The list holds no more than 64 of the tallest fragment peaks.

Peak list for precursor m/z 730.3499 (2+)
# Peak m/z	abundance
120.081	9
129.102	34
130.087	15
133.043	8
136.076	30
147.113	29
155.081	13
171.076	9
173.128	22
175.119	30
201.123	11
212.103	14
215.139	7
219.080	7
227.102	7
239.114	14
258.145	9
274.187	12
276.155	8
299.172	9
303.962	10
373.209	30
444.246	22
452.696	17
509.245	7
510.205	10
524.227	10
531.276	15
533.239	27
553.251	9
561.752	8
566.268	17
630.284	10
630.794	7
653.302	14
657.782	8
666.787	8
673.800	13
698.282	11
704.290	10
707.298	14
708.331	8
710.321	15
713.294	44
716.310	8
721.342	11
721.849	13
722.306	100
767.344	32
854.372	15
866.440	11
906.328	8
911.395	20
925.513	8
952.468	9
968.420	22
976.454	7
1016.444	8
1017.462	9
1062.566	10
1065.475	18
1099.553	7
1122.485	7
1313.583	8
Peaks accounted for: no assignments
Putative IDs: no confident match

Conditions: Sample origin: Homo sapiens. Recorded for this sample: strain: RD cell line; EV-A71 strain H; material: cells; medium: DMEM with 2% FBS; treatment: EV-A71 infection + Pien Tze Huang; dose: 20 µg/mL Pien Tze Huang; MOI 0.01; time: 24 h. Peptides were produced with trypsin as the protease. The instrument in this experiment was Q Exactive HF; ions were fragmented by HCD.